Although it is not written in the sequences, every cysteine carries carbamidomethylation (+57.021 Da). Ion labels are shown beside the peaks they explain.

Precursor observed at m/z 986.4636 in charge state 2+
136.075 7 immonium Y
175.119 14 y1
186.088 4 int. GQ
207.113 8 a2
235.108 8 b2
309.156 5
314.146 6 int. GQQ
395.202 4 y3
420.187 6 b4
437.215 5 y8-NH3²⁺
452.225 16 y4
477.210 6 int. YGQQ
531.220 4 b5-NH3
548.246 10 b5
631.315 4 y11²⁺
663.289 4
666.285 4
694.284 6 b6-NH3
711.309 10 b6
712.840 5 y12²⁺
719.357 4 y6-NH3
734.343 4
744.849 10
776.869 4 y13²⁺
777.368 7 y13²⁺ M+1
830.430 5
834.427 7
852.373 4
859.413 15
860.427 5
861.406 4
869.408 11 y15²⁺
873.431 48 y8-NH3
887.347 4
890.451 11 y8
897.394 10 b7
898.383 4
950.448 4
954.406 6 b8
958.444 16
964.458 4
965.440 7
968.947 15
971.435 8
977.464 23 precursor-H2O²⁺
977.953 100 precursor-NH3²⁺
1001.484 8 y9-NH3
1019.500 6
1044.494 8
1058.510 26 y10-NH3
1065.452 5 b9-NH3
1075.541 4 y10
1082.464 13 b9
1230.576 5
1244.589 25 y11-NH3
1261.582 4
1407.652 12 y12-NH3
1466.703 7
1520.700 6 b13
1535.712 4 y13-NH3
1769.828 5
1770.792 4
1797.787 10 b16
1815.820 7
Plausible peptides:
#1 AYGQQYWGQPGNR(+14.02)GGYR: 99%
PTMs: methylation on R13; Elemental formula: C88H122N28O25; Error: -0.5 ppm; Protein match: Heterogeneous nuclear ribonucleoprotein U-like protein 2 (HNRNPUL2, Q1KMD3); Position in protein: 672-688; Species: Homo sapiens; Precursor neutral mass: 1970.913 Da; Residues the ladder does not order: A1-Y2, G3-Q4, P10-R13, G15-Y16

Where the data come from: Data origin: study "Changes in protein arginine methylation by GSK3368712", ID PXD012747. Sample species: Homo sapiens. The peptides result from digestion with trypsin. The fragmentation method was HCD.